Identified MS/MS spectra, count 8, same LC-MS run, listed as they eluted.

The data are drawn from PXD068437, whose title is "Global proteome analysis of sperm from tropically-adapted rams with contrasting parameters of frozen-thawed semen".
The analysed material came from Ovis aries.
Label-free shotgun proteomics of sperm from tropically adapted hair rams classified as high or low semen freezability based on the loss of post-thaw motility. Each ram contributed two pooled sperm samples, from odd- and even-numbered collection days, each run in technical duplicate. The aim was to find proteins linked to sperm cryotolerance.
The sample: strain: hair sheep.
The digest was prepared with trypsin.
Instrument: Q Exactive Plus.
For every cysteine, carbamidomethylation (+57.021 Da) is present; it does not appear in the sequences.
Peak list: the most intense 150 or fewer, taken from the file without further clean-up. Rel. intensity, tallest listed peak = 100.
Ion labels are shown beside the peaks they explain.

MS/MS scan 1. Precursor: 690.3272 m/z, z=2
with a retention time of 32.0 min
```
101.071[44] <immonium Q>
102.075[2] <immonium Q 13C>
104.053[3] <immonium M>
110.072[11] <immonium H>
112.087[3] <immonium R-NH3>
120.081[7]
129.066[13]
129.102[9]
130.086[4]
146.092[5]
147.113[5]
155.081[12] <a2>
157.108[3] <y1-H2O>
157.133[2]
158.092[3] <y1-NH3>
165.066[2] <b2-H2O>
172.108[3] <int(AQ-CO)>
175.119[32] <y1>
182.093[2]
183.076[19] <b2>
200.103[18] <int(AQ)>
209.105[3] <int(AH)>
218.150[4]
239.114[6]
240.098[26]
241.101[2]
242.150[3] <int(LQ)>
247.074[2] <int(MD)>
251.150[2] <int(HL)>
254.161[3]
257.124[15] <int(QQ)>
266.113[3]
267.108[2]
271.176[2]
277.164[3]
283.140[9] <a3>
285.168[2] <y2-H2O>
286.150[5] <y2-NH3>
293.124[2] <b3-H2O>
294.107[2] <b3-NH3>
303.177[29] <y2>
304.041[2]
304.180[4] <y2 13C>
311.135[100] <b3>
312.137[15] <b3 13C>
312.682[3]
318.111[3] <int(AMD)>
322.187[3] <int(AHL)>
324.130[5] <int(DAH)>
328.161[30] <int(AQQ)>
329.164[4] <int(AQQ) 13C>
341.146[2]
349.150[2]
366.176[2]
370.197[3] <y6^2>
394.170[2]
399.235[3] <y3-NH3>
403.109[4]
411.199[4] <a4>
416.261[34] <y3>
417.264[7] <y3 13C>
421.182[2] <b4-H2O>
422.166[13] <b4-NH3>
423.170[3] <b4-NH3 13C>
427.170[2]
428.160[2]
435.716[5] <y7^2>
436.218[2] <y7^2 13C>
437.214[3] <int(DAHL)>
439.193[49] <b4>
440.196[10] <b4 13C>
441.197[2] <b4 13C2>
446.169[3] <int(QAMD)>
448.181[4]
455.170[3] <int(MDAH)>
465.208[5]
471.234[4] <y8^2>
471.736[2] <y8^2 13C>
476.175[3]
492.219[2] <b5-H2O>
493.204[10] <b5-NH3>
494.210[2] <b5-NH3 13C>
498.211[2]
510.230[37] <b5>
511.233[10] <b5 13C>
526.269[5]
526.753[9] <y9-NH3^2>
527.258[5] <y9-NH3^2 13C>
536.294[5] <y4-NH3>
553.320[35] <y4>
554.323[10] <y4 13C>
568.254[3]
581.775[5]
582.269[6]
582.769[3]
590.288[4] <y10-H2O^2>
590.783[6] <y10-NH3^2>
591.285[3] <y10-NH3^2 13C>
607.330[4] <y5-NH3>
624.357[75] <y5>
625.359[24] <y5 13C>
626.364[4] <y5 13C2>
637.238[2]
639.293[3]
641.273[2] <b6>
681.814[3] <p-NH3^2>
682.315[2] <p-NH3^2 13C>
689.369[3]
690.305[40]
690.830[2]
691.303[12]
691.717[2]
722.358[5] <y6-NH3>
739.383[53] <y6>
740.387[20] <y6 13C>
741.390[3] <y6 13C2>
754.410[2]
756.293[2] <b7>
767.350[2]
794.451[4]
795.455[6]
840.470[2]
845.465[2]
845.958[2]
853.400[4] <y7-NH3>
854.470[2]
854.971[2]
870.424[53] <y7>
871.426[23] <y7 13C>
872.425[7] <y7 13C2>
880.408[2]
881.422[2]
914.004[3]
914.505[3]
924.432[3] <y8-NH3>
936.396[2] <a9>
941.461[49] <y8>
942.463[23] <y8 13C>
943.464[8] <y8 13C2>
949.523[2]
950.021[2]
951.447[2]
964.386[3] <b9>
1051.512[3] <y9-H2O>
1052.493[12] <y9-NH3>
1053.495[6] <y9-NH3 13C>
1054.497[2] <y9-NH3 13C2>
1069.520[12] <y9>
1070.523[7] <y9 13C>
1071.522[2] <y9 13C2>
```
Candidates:
  [Gln->pyro-Glu]-QAQQAMDAHLQR, secure, 99%
Modifications: cyclisation to pyroglutamate on the N-terminus
Precursor neutral mass: 1378.640 Da
Order not shown by the fragments: Q1-A2

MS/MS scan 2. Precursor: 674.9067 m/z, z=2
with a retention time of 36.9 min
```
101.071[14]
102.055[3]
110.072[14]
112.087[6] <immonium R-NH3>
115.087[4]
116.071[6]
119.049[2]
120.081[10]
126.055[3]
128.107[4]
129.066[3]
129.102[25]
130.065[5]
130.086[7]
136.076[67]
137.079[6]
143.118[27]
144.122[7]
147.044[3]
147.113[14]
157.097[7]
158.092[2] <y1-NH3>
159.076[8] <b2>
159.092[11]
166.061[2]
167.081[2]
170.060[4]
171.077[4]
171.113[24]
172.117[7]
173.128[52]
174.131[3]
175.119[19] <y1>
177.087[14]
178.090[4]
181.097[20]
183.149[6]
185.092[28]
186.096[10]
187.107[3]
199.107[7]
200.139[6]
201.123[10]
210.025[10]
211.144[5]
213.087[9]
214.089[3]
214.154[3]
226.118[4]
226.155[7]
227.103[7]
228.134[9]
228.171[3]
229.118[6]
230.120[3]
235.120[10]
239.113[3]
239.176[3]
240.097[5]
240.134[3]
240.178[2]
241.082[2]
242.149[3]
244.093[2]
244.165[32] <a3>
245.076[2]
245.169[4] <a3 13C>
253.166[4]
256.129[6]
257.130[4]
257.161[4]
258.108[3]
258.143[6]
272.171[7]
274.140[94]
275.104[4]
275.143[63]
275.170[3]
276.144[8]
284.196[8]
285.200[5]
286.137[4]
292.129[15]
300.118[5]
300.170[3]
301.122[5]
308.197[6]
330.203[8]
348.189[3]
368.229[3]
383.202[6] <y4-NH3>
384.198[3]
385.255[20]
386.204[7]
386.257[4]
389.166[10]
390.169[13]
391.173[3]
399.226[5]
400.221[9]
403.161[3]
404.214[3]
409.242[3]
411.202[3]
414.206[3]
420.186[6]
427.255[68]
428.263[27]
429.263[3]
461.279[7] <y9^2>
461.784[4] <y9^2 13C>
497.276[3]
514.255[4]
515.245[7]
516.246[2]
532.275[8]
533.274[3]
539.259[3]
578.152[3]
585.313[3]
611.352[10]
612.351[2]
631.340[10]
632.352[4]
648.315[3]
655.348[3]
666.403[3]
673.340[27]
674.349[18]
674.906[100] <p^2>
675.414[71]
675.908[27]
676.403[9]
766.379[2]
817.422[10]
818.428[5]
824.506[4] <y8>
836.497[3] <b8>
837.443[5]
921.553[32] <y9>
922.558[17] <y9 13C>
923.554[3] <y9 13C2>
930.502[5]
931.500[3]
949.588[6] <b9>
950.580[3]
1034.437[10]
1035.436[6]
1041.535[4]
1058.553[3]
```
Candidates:
  SALRPPTILPAGR, probable, 90%
Modifications: none
Protein: Tektin 5 (TEKT5, A0AC11BWC1)
Precursor neutral mass: 1347.799 Da
Order not shown by the fragments: S1-A2, L3-R4, P6-I8, P10-G12
Probable co-eluting peptide: YQQLWVQEQK, 2+, precursor 675.35. Ions: 147.113 [y1] | 275.170 [y2] | 292.129 [b2] | 404.214 [y3] | 420.186 [b3] | 532.275 [y4] | 533.274 [b4] | 631.340 [y5] | 817.422 [y6] | 930.502 [y7]

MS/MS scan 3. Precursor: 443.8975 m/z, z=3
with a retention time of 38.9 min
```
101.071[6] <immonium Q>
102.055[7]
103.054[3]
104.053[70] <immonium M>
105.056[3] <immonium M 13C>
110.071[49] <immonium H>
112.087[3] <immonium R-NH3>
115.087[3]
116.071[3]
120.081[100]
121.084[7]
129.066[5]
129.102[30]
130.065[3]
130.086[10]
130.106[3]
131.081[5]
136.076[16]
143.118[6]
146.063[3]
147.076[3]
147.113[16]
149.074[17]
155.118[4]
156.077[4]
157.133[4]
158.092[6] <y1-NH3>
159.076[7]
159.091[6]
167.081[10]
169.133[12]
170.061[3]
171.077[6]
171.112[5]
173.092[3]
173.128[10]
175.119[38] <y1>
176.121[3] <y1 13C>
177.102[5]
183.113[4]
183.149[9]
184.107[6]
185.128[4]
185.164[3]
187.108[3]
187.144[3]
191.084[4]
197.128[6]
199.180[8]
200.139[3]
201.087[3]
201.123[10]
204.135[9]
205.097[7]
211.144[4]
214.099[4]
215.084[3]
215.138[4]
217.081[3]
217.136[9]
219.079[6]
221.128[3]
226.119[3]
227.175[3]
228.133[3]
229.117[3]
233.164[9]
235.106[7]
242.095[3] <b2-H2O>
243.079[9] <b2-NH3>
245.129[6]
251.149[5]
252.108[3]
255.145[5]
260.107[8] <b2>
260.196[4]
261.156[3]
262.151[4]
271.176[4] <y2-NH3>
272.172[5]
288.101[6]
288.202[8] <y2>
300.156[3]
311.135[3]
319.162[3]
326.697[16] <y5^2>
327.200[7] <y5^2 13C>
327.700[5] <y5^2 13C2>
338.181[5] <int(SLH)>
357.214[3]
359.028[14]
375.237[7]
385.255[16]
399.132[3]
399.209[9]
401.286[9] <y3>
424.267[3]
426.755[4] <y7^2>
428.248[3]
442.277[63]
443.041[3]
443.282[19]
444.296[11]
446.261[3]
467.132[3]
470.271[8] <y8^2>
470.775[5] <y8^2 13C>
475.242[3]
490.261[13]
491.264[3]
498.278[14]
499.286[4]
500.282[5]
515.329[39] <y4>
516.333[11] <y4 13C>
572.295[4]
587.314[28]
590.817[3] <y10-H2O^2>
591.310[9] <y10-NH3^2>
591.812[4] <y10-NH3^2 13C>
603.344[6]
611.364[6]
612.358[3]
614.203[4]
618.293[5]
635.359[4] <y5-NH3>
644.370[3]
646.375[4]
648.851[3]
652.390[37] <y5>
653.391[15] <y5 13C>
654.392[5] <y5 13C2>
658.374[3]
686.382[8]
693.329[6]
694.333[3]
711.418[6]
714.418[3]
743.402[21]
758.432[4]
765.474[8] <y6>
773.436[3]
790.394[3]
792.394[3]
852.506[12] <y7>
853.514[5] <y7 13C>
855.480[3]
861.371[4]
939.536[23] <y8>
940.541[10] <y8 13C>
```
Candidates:
  MQMSSLHNIIR, secure, 99%
Modifications: none
Precursor neutral mass: 1328.671 Da
Order not shown by the fragments: M1-Q2

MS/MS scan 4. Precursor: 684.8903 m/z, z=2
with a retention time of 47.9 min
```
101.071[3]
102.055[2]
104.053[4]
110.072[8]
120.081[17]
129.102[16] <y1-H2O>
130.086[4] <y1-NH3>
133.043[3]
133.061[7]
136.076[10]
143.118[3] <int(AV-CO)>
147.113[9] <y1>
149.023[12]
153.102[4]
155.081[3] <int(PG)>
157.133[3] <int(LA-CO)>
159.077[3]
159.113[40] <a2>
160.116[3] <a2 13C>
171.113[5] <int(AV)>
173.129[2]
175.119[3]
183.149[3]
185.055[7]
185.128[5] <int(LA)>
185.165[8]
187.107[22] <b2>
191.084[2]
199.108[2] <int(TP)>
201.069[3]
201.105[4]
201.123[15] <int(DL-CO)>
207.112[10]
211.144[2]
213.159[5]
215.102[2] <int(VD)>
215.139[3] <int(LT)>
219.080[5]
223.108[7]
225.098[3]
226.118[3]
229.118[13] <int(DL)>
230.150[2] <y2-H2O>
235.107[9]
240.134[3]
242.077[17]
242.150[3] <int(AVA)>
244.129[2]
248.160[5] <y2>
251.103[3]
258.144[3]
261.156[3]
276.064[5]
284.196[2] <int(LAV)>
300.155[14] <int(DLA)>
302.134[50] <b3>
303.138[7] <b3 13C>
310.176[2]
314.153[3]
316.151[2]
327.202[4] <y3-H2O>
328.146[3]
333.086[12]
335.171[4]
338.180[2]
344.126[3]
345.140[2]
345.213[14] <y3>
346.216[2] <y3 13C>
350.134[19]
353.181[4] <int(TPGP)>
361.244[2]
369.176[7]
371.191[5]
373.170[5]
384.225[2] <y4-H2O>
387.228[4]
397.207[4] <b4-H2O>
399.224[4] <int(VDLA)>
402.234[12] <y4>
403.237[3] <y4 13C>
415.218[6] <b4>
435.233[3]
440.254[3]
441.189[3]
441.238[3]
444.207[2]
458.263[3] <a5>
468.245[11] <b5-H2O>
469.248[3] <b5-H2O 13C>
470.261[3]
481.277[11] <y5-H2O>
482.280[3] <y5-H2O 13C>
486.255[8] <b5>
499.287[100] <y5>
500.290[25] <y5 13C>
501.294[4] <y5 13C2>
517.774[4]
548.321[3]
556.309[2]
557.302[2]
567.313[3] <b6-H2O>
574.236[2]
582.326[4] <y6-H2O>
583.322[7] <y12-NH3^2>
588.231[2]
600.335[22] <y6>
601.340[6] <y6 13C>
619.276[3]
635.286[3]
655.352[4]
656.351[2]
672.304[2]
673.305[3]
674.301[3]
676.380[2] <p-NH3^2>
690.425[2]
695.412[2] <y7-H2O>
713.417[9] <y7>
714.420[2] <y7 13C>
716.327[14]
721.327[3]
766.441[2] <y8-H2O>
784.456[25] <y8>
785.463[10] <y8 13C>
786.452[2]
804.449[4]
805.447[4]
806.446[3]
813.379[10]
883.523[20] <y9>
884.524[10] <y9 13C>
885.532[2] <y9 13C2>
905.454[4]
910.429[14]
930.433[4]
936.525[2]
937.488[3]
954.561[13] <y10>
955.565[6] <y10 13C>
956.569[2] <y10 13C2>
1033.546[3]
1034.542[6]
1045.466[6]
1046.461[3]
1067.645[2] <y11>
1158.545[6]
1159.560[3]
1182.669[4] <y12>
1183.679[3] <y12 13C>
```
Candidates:
  SVDLAVALTPGPTK, secure, 99%
Modifications: none
Precursor neutral mass: 1367.766 Da
Order not shown by the fragments: S1-V2

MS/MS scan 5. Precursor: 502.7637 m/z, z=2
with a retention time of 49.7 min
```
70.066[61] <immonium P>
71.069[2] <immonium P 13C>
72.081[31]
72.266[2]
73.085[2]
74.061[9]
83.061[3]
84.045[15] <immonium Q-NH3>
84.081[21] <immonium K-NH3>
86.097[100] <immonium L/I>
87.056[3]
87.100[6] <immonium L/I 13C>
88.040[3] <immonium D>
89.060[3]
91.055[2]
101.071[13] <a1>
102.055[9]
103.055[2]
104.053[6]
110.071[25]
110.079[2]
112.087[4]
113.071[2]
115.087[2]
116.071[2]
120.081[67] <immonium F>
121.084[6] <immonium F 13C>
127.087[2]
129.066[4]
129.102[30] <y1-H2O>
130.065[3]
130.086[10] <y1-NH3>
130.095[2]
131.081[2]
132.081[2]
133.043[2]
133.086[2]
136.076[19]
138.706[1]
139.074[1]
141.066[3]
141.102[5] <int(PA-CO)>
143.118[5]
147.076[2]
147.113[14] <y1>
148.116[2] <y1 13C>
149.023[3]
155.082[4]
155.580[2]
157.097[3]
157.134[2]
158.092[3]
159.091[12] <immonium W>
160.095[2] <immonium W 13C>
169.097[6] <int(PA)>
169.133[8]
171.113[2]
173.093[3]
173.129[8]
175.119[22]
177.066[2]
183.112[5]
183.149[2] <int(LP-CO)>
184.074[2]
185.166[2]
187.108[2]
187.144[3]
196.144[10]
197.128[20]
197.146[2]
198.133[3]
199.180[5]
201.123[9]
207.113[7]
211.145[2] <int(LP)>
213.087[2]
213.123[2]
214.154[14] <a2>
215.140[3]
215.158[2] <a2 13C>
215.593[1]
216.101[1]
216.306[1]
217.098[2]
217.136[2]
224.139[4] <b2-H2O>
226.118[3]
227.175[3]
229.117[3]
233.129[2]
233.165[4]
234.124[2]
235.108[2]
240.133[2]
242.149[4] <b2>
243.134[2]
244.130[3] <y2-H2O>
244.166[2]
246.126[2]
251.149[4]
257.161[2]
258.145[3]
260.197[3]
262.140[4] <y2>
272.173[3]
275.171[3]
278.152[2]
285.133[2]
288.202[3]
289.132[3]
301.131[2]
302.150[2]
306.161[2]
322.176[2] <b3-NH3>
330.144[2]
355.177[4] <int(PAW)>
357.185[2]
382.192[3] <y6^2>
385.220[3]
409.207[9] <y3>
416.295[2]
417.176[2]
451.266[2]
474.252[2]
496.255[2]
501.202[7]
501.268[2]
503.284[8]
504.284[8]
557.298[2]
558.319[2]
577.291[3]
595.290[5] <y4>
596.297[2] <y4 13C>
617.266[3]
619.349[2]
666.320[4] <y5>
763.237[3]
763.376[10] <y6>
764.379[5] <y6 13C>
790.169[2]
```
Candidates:
  QLPAWFDK, secure, 99%
Modifications: none
Precursor neutral mass: 1003.513 Da
Order not shown by the fragments: Q1-L2

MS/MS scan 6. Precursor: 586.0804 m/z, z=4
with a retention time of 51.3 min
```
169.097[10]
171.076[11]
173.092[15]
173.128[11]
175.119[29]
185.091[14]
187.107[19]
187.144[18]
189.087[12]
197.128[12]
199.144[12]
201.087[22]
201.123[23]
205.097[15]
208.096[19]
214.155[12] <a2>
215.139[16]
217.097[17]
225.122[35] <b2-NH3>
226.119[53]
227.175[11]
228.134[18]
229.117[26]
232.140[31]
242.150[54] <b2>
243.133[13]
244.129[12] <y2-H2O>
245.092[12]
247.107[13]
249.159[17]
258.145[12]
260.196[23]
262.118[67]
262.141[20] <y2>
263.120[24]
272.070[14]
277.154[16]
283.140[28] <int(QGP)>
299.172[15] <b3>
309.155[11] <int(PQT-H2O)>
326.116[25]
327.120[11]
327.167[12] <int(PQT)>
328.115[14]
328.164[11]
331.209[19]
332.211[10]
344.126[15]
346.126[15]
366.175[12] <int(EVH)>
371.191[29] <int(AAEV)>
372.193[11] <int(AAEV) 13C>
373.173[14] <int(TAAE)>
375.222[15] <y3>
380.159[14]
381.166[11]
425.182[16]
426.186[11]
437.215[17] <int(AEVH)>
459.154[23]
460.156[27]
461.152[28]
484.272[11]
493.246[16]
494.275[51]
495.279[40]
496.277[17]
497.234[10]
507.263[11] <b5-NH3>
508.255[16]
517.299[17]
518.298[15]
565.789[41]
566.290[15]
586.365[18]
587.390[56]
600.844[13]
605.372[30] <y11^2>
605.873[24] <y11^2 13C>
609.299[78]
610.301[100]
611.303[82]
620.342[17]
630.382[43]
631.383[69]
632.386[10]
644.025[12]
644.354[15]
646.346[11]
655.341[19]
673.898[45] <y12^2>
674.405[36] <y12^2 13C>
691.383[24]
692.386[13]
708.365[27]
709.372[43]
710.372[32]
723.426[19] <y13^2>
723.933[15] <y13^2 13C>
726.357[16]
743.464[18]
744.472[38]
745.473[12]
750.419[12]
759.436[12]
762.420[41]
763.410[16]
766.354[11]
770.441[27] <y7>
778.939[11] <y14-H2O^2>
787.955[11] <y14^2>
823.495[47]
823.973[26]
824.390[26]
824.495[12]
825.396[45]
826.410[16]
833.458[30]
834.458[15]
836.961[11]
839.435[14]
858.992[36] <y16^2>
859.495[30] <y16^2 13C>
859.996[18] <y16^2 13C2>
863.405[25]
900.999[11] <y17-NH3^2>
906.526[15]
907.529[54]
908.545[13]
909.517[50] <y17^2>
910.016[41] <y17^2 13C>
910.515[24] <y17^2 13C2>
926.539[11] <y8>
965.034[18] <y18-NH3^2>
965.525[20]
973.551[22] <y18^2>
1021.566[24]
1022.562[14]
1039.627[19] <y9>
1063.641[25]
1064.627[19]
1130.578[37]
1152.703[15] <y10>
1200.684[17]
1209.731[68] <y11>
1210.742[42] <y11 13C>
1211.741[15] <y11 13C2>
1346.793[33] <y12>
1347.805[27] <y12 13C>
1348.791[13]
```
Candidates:
  LQGPQTAAEVHGILRPQGLLDK, secure, 99%
Modifications: none
Protein: Glycerol-3-phosphate dehydrogenase [NAD(+)] (JEQ12_018658, A0A836D0P1)
Precursor neutral mass: 2340.292 Da
Order not shown by the fragments: L1-Q2, P16-L19, D21-K22

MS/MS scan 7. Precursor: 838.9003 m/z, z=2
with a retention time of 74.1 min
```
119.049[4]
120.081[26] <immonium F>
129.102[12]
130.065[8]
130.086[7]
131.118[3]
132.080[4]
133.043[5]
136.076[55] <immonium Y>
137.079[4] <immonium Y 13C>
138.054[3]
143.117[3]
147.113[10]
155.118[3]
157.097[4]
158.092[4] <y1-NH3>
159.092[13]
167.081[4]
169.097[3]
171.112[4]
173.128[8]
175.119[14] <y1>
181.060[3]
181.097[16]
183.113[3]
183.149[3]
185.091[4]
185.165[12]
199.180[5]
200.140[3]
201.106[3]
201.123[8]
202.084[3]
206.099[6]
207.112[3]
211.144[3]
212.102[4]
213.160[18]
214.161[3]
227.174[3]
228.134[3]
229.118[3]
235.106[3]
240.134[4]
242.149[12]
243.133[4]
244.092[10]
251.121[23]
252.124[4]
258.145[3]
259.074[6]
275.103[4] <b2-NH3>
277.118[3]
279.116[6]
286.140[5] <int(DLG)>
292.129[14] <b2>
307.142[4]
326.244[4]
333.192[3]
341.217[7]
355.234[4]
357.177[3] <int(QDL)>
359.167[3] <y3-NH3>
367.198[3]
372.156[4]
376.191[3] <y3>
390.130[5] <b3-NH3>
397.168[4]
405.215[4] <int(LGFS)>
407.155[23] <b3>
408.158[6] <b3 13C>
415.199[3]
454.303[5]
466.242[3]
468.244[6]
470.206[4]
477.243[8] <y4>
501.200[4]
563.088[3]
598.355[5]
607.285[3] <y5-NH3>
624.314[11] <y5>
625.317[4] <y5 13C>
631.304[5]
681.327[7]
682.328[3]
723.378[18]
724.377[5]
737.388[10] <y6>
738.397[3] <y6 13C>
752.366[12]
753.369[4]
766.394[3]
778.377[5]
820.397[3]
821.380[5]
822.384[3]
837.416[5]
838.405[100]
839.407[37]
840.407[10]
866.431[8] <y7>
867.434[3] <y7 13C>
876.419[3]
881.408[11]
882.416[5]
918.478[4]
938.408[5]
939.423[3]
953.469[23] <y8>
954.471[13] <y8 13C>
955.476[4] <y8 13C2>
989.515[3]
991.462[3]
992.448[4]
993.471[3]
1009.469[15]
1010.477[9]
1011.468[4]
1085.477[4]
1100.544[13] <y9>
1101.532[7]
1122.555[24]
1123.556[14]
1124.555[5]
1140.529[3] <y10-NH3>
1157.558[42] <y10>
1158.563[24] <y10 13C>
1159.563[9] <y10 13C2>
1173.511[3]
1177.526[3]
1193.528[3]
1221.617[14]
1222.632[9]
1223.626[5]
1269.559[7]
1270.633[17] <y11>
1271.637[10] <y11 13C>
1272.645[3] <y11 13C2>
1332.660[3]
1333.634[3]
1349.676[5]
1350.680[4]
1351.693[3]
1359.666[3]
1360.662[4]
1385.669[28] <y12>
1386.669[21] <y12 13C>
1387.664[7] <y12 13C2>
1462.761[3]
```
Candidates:
  YQDLGFSEIFTNSR, secure, 99%
Modifications: none
Precursor neutral mass: 1675.786 Da
Order not shown by the fragments: Y1-Q2, N12-S13
Probable co-eluting peptide: VLLQVLQEASQQYR, 2+, precursor 837.96. Ions: 213.160 [b2] | 326.244 [b3] | 454.303 [b4] | 466.242 [y3] | 681.327 [y5] | 752.366 [y6] | 881.408 [y7] | 1009.469 [y8] | 1122.555 [y9] | 1221.617 [y10] | 1349.676 [y11] | 1462.761 [y12]

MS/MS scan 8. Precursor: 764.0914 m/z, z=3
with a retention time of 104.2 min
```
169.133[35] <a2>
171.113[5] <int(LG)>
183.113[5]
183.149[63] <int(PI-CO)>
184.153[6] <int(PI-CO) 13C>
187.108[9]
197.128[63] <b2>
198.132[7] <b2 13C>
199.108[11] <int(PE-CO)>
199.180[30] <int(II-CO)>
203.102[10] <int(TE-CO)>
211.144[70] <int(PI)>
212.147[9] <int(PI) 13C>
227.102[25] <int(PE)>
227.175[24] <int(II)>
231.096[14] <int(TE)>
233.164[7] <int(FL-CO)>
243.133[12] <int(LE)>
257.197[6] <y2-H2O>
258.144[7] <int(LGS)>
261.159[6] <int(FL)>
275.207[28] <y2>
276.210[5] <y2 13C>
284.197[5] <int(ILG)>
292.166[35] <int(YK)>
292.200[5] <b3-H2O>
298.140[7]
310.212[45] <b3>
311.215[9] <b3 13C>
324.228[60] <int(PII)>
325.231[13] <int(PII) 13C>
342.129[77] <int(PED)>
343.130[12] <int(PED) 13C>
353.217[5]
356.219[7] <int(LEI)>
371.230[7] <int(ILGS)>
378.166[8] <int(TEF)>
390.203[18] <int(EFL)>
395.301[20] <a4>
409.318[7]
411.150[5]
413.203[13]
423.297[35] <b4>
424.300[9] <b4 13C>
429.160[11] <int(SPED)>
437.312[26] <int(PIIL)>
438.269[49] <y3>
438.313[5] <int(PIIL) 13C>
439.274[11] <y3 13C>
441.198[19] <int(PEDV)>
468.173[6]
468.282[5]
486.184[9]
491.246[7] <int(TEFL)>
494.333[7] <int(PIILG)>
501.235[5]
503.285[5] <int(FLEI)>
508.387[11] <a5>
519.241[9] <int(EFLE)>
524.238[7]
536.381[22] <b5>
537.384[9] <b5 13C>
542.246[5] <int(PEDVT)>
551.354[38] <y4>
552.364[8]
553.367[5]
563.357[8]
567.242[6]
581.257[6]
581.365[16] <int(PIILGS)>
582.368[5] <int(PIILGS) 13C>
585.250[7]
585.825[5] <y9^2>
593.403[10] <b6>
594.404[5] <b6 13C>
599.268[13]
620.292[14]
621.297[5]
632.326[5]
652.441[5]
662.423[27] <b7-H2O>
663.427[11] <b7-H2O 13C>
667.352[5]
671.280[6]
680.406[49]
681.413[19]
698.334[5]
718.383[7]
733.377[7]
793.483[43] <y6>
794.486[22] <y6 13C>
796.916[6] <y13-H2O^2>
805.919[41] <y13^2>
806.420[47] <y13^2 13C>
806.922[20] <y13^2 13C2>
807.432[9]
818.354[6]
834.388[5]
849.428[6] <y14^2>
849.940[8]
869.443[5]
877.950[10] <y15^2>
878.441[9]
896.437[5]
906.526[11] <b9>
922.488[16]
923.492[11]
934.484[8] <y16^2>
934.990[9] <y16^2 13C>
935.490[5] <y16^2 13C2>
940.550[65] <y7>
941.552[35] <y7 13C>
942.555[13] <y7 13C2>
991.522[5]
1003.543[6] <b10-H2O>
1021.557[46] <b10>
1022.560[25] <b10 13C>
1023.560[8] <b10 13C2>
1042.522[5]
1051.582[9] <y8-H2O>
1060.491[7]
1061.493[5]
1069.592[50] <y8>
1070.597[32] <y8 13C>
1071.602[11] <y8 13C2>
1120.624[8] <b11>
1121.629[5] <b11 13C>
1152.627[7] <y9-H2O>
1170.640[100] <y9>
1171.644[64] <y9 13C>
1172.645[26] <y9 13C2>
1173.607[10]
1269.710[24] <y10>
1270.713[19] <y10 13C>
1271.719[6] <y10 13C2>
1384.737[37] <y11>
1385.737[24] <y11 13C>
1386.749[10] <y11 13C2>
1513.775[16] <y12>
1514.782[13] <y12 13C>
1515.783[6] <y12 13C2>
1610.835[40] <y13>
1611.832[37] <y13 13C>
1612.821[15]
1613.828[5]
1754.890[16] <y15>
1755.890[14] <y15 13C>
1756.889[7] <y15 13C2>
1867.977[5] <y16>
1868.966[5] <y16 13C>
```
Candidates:
  VPIILGSPEDVTEFLEIYKK, secure, 98%
Modifications: none
Precursor neutral mass: 2289.252 Da
Order not shown by the fragments: V1-P2, L15-E16